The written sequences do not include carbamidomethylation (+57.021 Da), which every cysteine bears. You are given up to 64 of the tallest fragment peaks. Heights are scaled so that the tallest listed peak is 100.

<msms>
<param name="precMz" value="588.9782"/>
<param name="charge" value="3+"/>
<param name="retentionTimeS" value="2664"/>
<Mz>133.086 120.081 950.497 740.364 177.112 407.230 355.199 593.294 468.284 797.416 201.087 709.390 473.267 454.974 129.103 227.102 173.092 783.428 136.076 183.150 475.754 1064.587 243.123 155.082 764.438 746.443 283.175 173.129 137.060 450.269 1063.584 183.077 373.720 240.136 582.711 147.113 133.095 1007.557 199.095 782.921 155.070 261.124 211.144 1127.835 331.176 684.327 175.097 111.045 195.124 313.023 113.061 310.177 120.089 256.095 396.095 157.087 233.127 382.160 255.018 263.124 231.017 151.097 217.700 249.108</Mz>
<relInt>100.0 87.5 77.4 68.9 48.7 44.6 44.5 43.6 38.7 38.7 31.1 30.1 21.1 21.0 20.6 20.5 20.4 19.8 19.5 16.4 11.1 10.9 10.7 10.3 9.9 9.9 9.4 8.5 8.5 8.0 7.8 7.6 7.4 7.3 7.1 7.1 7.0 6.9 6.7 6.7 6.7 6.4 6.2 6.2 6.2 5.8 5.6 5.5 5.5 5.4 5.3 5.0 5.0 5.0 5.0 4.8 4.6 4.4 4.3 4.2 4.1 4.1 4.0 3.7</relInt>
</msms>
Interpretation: EAFPEKIPLFGEPYK
Probability correct: 0.99
PTMs: none | Calculated mass: 1763.9134 Da | Error: -0.4 ppm | Matched intensity: 63% | Cleavages seen: 9 of 14 | From protein: AF4/FMR2 family member 1 (AFF1, P51825) | Residues: 32-46 | Organism: Homo sapiens | Observed mass: 1763.913 Da | Order not fixed by the main ion series: E1-A2, P4-K6, P8-L9, G11-E12
Labelled peaks: 120.081 [immonium F]; 129.103 [y_1-H2O]; 136.076 [immonium Y]; 147.113 [y_1]; 173.092 [a_2]; 183.077 [b_2-H2O]; 183.150 [int(IP-CO)]; 201.087 [b_2]; 211.144 [int(IP)]; 227.102 [int(PE)]; 233.127 [int(PY-CO)]; 261.124 [int(PY)]; 310.177 [y_2]; 355.199 [int(PEK)]; 407.230 [y_3]; 468.284 [int(PEKI)]; 473.267 [y_12^3]; 475.754 [y_8^2]; 593.294 [y_5]; 709.390 [y_12^2]; 740.364 [y_6]; 782.921 [y_13^2]; 797.416 [b_7-H2O]; 950.497 [y_8]; 1007.557 [b_9-H2O]; 1063.584 [y_9]

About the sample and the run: Sample source (organism): Homo sapiens. Digested with trypsin. Fragmentation was done with HCD.